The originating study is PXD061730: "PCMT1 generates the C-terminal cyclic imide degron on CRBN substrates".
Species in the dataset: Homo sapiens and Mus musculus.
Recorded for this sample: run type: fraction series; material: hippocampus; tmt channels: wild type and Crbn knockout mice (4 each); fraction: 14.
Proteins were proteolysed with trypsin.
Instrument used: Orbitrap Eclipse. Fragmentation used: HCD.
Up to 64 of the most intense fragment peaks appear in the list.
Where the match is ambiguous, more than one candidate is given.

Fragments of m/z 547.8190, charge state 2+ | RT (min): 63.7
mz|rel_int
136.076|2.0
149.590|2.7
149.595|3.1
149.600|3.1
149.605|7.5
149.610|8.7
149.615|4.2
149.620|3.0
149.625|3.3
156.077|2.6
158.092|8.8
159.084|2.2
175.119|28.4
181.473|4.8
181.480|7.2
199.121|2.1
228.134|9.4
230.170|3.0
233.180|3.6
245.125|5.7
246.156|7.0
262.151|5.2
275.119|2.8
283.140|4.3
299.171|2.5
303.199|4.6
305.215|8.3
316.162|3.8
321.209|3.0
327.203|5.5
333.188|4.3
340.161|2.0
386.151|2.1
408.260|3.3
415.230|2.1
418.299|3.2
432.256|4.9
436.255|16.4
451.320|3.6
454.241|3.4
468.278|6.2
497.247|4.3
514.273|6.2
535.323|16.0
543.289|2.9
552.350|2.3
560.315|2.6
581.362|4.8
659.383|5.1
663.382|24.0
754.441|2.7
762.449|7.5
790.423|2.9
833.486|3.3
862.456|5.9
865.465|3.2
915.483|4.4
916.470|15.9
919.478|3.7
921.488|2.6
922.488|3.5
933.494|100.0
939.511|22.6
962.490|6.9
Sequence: (+304.21)-MVQVASR
Match confidence: 99%
PTMs: a TMTpro tag on the N-terminus
Theoretical neutral mass: 1093.6239 Da
Precursor error: -0.4 ppm
Bonds covered: 6 of 6
Neutral mass: 1093.623 Da
Residues whose order the peaks leave open: none
What each peak is: 175.119 (y(1)), 262.151 (y(2)), 333.188 (y(3)), 432.256 (y(4)), 560.315 (y(5)), 659.383 (y(6)), 436.255 (b(1)), 535.323 (b(2)), 663.382 (b(3)), 762.449 (b(4)), 833.486 (b(5)), 158.092 (y(1)-NH3), 245.125 (y(2)-NH3), 316.162 (y(3)-NH3), 415.230 (y(4)-NH3), 543.289 (y(5)-NH3), 408.260 (a(1)), 299.171 (int QVA), 327.203 (int VQV), 305.215 (whole tag)